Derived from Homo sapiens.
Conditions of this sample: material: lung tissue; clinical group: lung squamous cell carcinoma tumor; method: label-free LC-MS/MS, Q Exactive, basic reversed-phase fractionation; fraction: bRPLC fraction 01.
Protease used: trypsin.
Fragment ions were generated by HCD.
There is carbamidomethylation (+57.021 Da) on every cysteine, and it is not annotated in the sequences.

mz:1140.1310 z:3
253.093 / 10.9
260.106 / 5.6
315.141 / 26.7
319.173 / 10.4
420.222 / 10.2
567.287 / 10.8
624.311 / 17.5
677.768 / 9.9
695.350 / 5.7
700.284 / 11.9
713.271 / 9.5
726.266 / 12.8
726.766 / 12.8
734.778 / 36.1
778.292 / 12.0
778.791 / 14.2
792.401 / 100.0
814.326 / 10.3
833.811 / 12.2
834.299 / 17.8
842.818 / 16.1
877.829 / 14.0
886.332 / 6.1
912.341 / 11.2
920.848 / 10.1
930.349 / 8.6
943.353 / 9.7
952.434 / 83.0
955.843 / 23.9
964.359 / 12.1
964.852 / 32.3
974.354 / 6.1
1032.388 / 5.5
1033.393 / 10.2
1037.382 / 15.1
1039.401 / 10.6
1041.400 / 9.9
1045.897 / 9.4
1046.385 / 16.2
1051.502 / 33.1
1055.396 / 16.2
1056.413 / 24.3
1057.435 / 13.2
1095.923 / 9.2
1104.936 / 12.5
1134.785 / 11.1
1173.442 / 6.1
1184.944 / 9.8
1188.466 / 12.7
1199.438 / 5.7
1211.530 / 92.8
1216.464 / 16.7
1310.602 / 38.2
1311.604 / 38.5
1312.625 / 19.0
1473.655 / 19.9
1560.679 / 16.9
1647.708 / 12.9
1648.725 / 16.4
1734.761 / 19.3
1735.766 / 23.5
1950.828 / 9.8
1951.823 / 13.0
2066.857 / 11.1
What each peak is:
319.17 → y3 +GSR
420.22 → y4 +T
567.29 → y5 +F
624.31 → y6 +G
695.35 → y7 +A
792.40 → y8 +P
952.43 → y9 +C
1051.50 → y10 +V
1211.53 → y11 +C
1310.60 → y12 +V
1473.66 → y13 +Y
1560.68 → y14 +S
1647.71 → y15 +S
1734.76 → y16 +S
1950.83 → y18 +SE
315.14 → b2 +[+43.0058]-DR
700.28 → b5 +PCQ
814.33 → b6 +N
1216.46 → b10
734.78 → b12 2+ +HD
778.29 → b13 2+ +S
842.82 → b14 2+ +E
886.33 → b15 2+ +S
1039.40 → b9-NH3
1199.44 → b10-NH3
726.27 → b12-NH3 2+
833.81 → b14-H2O 2+
834.30 → b14-NH3 2+
877.83 → b15-NH3 2+
920.85 → b16-H2O 2+
964.36 → b17-H2O 2+
964.85 → b17-NH3 2+
1045.90 → b18-H2O 2+
1046.39 → b18-NH3 2+
1095.92 → b19-NH3 2+
1188.47 → a10
253.09 → int(HD)
260.11 → int(VC)
726.77 → b12-NH3 2+ iso1
778.79 → b13 2+ iso1
1311.60 → y12 iso1
1648.73 → y15 iso1
1735.77 → y16 iso1
1951.82 → y18 iso1
Leading candidate: [+43.0058]-DRPCQNGGQCHDSESSSYVCVCPAGFTGSR 99%
Molecular formula: C134H204N46O52S4
Precursor error: +2.8 ppm
Matched intensity: 79%
From protein: Basement membrane-specific heparan sulfate proteoglycan core protein (HSPG2, P98160)
Species: Homo sapiens
Order taken from the database: D1-R2, P3-Q5, G7-C10, H11-D12, G28-R30